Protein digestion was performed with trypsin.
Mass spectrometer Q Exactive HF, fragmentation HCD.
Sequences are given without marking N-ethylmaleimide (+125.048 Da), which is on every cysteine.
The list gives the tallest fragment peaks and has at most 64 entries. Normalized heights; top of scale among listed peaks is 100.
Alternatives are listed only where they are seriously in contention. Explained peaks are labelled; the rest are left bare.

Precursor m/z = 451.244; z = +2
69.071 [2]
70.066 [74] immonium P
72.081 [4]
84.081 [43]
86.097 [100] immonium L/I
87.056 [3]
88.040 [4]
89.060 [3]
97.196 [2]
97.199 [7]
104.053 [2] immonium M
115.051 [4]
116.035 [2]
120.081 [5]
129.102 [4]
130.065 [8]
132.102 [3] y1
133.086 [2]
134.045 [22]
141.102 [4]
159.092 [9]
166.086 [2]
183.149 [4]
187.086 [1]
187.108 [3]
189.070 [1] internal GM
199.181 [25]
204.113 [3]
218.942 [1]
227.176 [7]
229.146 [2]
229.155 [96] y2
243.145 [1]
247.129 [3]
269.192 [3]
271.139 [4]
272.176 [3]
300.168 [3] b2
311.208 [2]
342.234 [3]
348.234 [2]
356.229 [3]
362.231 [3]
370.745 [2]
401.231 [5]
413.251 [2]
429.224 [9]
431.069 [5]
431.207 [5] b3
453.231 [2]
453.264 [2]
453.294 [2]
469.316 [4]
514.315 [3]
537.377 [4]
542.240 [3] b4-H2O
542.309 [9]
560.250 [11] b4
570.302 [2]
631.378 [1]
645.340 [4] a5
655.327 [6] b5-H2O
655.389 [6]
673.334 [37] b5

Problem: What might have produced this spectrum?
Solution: K(+114.04)GMELPI
ID confidence: 0.95
Could also be: -

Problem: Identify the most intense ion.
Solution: The peak at m/z 86.097 comes from immonium L/I, that is, the immonium ion of leucine or isoleucine.

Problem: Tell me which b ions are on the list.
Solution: b2, b3, b4 and b5.

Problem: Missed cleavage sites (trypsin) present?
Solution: No missed sites.